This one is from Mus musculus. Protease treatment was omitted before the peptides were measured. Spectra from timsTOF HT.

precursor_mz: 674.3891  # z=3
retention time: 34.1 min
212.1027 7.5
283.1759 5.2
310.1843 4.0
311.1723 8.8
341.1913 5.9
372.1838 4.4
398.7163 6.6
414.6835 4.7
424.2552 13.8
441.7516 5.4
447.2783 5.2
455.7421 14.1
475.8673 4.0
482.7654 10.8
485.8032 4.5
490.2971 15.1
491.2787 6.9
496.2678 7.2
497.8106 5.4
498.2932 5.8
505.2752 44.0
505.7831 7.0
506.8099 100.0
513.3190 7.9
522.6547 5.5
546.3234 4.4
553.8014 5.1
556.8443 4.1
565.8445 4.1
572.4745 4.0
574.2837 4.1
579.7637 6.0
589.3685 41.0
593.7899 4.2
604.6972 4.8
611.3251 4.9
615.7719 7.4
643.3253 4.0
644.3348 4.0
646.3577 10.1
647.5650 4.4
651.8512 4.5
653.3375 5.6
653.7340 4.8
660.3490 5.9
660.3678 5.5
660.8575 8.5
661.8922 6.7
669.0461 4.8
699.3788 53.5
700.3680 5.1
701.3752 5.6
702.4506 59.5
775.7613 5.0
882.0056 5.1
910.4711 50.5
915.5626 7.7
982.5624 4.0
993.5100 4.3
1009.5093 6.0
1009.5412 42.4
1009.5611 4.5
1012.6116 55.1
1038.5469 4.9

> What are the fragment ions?
490.2971	y4
589.3685	y5 +V
702.4506	y6 +I
915.5626	y8 +NV
1012.6116	y9 +P
506.8099	y9(2+)
661.8922	y12(2+) +PNV
513.3190	b5
699.3788	b7 +AD
398.7163	b8(2+) +P
910.4711	b9 +N
455.7421	b9(2+)
1009.5412	b10 +V
505.2752	b10(2+)
553.8014	b11(2+) +P
660.3490	b13(2+) +NV
497.8106	y9-H2O(2+)
498.2932	y9-NH3(2+)
310.1843	b3-NH3
341.1913	b7-H2O(2+)
496.2678	b10-H2O(2+)
651.8512	b13-NH3(2+)
212.1027	internal PN
311.1723	internal PNV
424.2552	internal PNVI

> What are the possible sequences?
RVAVSADPNVPNVIVTRLT (99%)